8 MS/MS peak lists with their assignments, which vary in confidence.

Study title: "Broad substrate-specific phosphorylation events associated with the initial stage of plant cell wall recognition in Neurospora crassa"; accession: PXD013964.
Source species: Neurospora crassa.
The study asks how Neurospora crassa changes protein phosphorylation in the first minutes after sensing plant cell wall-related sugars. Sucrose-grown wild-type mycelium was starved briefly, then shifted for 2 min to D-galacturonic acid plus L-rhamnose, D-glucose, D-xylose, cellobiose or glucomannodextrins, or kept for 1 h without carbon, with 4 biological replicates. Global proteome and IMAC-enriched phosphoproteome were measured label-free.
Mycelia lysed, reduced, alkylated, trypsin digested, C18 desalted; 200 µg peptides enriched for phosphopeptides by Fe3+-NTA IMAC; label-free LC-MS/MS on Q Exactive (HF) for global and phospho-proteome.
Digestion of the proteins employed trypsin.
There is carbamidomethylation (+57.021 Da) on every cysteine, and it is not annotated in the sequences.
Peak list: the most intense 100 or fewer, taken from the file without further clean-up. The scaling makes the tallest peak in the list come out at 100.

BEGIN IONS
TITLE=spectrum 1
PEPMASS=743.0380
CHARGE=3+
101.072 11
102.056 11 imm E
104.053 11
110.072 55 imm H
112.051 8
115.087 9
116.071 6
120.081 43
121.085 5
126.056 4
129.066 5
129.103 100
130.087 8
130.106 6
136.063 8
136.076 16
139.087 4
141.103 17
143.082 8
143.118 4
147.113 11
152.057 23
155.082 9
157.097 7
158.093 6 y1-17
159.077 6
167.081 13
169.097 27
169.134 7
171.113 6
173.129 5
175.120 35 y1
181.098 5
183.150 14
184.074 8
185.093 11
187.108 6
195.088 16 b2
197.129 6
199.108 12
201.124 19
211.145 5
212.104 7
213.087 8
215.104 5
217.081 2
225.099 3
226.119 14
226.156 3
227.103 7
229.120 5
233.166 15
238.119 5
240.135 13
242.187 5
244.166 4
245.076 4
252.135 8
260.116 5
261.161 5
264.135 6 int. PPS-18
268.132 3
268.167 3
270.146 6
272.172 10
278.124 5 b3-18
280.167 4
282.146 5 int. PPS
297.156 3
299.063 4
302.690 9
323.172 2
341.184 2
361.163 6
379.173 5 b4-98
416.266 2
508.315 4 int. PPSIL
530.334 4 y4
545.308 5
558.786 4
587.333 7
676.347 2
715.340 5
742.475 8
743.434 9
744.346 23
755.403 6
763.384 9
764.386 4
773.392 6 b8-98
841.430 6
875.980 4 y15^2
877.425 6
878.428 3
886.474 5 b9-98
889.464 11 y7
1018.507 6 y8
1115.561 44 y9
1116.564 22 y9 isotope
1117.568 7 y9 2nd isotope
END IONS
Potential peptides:
  HGTT[Phospho]PPSILKPETEEIIER [leaning, 70%]
  HGT[Phospho]TPPSILKPETEEIIER [doubtful, 20%]
Same sequence; the site is what is uncertain.
Protein match: Transport protein USO1 (NCU03578, Q1K4S8)
Position in protein: 943-961

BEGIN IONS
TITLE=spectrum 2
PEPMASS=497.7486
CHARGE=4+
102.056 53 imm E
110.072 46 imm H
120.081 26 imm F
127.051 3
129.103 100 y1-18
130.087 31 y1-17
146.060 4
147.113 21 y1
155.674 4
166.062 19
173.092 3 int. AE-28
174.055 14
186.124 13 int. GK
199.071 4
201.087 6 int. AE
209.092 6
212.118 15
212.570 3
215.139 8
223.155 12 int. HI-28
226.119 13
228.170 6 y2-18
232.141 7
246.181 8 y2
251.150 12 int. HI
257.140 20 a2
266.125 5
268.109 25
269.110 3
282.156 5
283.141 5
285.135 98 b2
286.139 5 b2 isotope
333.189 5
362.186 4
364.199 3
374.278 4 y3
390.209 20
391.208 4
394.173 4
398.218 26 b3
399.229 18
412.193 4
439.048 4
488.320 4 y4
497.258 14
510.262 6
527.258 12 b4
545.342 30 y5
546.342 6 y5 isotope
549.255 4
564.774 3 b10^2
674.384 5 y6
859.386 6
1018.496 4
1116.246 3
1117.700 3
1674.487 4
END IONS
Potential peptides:
  FHIEEEGKGTDAEGNKVK [confident, 99%]
Protein match: Phosphoglycerate kinase (pgk-1, P38667)
Position in protein: 124-141

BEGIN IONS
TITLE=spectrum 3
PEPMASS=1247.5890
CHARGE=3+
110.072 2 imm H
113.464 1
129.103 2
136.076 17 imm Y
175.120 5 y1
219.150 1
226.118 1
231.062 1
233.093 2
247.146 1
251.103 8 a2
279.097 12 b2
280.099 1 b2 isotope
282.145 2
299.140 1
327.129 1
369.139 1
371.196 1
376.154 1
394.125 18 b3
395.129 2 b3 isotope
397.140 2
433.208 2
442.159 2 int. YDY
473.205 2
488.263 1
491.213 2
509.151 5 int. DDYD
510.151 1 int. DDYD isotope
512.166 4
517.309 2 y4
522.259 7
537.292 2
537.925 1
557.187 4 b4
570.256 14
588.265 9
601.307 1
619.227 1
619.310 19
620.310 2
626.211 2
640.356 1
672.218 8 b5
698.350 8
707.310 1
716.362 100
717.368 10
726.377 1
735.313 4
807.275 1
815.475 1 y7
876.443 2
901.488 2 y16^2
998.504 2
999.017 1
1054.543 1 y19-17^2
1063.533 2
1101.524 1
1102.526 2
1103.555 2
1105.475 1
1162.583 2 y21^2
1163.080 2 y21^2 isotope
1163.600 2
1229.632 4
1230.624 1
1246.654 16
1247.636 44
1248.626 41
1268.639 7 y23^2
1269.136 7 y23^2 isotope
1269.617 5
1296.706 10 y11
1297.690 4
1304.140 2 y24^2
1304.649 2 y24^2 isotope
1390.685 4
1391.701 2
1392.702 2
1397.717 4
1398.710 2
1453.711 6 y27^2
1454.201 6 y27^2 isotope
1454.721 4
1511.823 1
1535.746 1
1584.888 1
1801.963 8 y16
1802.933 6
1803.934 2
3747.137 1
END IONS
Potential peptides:
  YDDYDYPTTAPDAQEGHPGHLTPQQQAQVTQLR [fairly confident, 90%]
Protein match: Sec14 cytosolic factor (NCU02263, Q7S5A2)
Position in protein: 7-39

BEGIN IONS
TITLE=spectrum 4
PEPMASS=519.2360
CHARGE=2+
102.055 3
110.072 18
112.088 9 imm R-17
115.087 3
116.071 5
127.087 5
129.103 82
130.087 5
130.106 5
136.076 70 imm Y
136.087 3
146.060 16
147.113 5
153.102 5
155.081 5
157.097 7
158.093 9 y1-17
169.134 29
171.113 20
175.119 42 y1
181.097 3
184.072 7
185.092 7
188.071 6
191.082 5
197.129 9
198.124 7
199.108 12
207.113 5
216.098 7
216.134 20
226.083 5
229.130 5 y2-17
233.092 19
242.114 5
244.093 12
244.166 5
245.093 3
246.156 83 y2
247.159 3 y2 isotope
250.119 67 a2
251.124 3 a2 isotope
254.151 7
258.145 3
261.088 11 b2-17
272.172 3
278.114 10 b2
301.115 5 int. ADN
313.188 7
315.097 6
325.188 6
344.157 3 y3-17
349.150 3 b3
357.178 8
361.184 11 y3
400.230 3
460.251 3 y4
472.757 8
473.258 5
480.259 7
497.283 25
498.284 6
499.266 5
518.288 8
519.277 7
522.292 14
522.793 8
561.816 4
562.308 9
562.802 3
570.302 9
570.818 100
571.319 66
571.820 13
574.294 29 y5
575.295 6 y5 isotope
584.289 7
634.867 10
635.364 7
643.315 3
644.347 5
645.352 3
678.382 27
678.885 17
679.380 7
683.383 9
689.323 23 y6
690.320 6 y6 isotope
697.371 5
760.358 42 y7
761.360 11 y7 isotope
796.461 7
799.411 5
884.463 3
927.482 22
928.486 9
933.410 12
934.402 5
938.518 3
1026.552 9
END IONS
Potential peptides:
  NYADNVDAR [confident, 99%]
Protein match: NIMA-interacting protein TinC (NCU03125, Q7SFX0)
Position in protein: 139-147

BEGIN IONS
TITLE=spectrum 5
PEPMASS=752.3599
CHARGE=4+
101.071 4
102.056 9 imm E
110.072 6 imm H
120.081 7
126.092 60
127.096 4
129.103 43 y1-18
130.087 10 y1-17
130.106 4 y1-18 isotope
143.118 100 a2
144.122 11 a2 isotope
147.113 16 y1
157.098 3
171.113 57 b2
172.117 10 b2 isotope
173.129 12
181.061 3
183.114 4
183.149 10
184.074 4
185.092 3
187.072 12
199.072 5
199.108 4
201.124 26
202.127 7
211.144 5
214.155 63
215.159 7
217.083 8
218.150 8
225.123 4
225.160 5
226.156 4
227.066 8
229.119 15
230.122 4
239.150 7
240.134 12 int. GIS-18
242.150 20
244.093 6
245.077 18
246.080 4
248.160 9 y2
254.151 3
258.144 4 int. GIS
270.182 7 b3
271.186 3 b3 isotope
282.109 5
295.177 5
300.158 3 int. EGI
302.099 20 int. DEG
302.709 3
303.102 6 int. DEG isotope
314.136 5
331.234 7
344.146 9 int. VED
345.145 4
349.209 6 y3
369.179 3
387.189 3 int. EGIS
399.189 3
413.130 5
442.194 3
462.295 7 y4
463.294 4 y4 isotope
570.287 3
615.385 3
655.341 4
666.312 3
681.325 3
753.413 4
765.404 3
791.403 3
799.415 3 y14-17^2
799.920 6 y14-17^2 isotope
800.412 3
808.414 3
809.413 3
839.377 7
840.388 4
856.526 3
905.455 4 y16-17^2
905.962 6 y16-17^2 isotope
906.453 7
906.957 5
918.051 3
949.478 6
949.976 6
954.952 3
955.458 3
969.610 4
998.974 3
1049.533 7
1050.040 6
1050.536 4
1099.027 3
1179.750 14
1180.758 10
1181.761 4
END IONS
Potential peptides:
  AVVEDEGISLS[Phospho]PDSPKKTEHTEDLTTK [tentative, 40%]
  AVVEDEGISLSPDS[Phospho]PKKTEHTEDLTTK [doubtful, 20%]
  AVVEDEGIS[Phospho]LSPDSPKKTEHTEDLTTK [doubtful, 15%]
  AVVEDEGISLSPDSPKKT[Phospho]EHTEDLTTK [doubtful, 10%]
Same sequence; the site is what is uncertain.
Protein match: AMP-activated protein kinase glycogen-binding domain-containing protein (NCU06247, Q7SBR0)
Position in protein: 1139-1165

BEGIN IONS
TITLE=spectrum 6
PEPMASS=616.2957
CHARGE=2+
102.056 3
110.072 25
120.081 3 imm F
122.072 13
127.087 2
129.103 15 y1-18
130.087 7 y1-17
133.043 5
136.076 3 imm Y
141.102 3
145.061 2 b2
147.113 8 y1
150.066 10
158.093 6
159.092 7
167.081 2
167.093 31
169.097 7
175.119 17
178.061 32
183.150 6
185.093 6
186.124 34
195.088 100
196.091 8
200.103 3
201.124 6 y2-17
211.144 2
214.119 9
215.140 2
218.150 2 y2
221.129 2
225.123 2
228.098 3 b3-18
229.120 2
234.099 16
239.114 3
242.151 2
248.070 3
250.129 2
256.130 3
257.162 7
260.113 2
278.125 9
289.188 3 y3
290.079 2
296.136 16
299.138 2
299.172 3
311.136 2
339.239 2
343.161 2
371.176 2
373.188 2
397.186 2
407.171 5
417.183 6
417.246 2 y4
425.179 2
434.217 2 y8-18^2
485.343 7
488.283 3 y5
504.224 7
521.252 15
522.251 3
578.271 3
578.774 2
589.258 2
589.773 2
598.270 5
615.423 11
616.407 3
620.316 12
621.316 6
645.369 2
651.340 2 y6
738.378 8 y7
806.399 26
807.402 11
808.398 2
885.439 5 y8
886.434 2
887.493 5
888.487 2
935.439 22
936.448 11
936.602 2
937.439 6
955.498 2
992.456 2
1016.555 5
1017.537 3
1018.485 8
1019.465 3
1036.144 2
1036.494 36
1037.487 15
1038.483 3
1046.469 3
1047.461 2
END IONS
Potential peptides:
  SGTTFSYAQAAK [fairly confident, 90%]
Protein match: HTH La-type RNA-binding domain-containing protein (NCU02720, Q7SGC9)
Position in protein: 2-13
Probably co-isolated: GHTEWVSCVR/2 at m/z 615.79, with y1 175.119, b2 195.088, b3 296.136, b4 425.179, y4 521.252, y5 620.316, y6 806.399, y7 935.439, y8 1036.494

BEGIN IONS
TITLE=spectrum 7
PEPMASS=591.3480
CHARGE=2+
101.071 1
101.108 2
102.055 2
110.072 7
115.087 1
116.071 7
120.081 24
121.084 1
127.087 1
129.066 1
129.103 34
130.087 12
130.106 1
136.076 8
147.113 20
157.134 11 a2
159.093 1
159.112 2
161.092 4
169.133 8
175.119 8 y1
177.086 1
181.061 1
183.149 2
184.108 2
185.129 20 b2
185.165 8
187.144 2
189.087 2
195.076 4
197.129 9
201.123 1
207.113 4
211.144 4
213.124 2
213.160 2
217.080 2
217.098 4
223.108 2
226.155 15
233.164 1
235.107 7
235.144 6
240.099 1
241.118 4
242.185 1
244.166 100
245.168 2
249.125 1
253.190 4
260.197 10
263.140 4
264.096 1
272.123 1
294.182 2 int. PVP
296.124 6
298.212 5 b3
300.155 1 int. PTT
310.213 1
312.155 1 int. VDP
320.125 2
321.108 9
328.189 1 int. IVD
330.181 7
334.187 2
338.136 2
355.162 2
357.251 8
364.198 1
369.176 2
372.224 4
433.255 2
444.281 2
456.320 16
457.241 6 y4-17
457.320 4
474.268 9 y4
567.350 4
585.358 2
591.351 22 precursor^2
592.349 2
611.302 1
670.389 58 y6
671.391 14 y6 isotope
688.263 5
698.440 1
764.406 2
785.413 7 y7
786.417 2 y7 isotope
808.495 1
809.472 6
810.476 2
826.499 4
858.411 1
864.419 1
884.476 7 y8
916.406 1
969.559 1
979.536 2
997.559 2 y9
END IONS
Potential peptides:
  IAIVDPVPTTR [confident, 99%]
Protein match: eIF-2-alpha kinase activator GCN1 (NCU05803, Q7S5P0)
Position in protein: 1660-1670

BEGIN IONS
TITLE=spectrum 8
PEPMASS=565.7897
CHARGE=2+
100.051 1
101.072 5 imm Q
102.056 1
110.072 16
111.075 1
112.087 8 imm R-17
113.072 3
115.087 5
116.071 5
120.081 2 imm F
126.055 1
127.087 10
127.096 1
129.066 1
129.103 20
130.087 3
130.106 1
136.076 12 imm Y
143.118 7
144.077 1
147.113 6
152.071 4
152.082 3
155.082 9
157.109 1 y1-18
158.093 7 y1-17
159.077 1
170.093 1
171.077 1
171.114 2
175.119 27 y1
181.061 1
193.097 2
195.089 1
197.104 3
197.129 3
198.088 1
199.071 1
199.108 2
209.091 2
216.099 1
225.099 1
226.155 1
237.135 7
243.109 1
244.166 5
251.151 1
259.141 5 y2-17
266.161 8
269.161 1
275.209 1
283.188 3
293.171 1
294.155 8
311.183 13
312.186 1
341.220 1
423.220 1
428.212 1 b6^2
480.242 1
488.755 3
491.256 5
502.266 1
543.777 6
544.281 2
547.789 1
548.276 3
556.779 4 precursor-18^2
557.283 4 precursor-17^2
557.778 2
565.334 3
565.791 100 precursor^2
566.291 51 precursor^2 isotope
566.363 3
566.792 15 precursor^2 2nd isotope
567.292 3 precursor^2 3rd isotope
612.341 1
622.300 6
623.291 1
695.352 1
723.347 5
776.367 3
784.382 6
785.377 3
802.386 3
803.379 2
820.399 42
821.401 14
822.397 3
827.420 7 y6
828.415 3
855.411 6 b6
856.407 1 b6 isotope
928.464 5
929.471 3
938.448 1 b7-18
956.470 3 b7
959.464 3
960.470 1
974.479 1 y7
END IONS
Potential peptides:
  RFYYQPTR [fairly confident, 95%]
Protein match: Major facilitator superfamily (MFS) profile domain-containing protein (NCU08887, Q1K6A3)
Position in protein: 425-432